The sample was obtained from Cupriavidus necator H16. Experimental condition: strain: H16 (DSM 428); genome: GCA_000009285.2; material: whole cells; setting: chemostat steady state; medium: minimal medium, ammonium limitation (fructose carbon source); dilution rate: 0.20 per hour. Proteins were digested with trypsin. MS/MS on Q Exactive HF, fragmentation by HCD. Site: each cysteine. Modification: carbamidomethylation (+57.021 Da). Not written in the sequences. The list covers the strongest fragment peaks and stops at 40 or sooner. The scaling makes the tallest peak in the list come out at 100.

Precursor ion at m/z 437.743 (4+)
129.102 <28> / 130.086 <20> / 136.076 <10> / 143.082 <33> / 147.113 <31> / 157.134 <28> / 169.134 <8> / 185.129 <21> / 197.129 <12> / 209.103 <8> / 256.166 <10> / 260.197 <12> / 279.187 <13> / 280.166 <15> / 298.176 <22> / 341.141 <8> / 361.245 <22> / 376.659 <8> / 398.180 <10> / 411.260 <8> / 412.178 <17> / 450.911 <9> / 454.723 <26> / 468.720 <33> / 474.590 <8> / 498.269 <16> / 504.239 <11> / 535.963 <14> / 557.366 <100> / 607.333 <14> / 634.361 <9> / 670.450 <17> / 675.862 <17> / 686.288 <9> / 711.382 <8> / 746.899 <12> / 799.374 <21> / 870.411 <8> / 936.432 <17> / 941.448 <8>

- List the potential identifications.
  AALAAHGEGYHIPVTLK (confidence 99%)

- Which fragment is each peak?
  129.102	y1-H2O
130.086	y1-NH3
136.076	Imm-Y
143.082	b2
147.113	y1
157.134	internal AL-CO
169.134	internal PV-CO
185.129	internal AL
197.129	internal PV
209.103	internal AH
256.166	b3
260.197	y2
279.187	y5²⁺
280.166	internal PVT-H2O
298.176	internal PVT
361.245	y3
411.260	internal IPVT
450.911	y12³⁺
474.590	y13³⁺
498.269	y14³⁺
535.963	y15³⁺
557.366	y5
607.333	y11²⁺
670.450	y6
675.862	y12²⁺
711.382	y13²⁺
746.899	y14²⁺
941.448	b10

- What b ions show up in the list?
  b2, b3 and b10.

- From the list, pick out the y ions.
  y1, y2, y3, y5, y6, y11, y12, y13, y14 and y15.